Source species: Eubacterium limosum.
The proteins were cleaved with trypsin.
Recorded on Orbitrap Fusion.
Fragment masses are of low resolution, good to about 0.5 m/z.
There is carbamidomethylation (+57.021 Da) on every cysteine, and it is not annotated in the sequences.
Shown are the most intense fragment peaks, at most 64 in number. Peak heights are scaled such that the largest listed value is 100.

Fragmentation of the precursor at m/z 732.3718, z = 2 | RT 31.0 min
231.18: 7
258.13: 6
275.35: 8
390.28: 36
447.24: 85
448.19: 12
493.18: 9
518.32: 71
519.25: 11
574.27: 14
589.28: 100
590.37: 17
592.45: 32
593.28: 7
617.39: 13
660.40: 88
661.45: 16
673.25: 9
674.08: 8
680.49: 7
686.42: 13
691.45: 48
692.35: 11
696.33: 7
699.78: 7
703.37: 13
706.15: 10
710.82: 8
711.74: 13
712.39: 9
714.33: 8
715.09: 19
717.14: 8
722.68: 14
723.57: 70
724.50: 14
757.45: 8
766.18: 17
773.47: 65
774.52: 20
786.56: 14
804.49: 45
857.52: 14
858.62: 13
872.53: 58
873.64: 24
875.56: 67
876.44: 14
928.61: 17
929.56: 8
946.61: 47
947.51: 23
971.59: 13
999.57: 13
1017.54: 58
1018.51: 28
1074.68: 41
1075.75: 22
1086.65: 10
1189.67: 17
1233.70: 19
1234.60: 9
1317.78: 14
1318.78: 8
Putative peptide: TEFDVVLAAAGDQK
Confidence in the match: 0.99
Chemical formula: C64H102N16O23 | Monoisotopic mass: 1462.7304 Da | Mass error: -0.9 ppm | Explained intensity: 87% | Cleavages seen: 12 of 13 | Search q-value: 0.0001 | Order not fixed by the main ion series: T1-E2
Ion assignments:
589.28 → y6
660.40 → y7
447.24 → y4
518.32 → y5
723.57 → precursor-H2O++
875.56 → b8
773.47 → y8
872.53 → y9
1017.54 → b10
691.45 → b6
946.61 → b9
804.49 → b7
1074.68 → b11
390.28 → y3
592.45 → b5
1018.51 → b10 isotope
873.64 → y9 isotope
947.51 → b9 isotope
1075.75 → b11 isotope
774.52 → y8 isotope
1233.70 → y12
1189.67 → b12
590.37 → y6 isotope
928.61 → b9-H2O
661.45 → y7 isotope
574.27 → b5-H2O
876.44 → b8 isotope
786.56 → b7-H2O
1317.78 → b13
857.52 → b8-H2O
617.39 → y12++
971.59 → y10
999.57 → b10-H2O
448.19 → y4 isotope
519.25 → y5 isotope
692.35 → b6 isotope
1086.65 → y11
1234.60 → y12 isotope
493.18 → b4
275.35 → y2
929.56 → b9-H2O isotope
1318.78 → b13 isotope
593.28 → b5 isotope
231.18 → b2
258.13 → y2-NH3